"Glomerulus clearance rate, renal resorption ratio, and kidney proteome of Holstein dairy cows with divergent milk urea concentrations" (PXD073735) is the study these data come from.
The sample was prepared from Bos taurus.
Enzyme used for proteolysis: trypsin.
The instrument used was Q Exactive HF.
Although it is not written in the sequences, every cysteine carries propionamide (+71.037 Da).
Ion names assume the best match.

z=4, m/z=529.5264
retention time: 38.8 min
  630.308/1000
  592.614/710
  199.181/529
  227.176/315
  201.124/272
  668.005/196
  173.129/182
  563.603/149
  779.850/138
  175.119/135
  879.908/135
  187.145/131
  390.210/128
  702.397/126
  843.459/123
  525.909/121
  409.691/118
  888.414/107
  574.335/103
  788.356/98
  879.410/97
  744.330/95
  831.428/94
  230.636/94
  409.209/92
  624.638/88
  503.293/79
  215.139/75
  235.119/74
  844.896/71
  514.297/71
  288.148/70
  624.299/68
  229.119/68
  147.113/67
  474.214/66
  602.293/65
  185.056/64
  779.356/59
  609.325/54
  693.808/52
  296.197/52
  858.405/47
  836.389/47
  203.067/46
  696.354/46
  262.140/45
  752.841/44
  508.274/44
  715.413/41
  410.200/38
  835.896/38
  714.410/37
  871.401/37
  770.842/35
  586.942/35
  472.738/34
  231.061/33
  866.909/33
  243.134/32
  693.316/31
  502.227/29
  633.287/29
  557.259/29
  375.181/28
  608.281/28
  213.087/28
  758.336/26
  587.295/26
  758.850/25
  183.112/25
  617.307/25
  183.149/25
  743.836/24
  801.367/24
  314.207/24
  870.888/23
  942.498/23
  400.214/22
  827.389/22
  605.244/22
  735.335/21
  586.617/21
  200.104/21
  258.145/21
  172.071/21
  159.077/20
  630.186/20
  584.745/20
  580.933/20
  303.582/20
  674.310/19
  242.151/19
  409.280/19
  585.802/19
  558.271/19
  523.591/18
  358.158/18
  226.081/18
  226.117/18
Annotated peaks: 175.119 is y1, 230.636 is y3++, 288.148 is y4++, 409.691 is y7++, 474.214 is y8++, 752.841 is y13++, 502.227 is y13+++, 788.356 is y14++, 525.909 is y14+++, 844.896 is y15++, 563.603 is y15+++, 888.414 is y16++, 592.614 is y16+++, 630.308 is y17+++, 668.005 is y18+++, 227.176 is b2, 744.330 is y6-NH3, 693.316 is y12-H2O++, 693.808 is y12-NH3++, 743.836 is y13-H2O++, 779.356 is y14-H2O++, 779.850 is y14-NH3++, 835.896 is y15-H2O++, 836.389 is y15-NH3++, 879.410 is y16-H2O++, 879.908 is y16-NH3++, 409.280 is b4-H2O, 199.181 is a2, 159.077 is int. TG, 172.071 is int. GN, 173.129 is int. IS-CO, 183.112 is int. IS-H2O, 201.124 is int. IS, 296.197 is int. LIS-H2O, 314.207 is int. LIS
Best candidate: ILISLATGNREEGGEDRER (prob. 0.99)
Chemical formula: C86H147N29O33 | Theoretical neutral mass: 2114.0716 Da | Mass error: +2.3 ppm | Protein: Annexin A6 (ANXA6, P79134) | Protein's organism: Bos taurus | Stretches of unproven order: T7-E11, G13-E15, R17-E18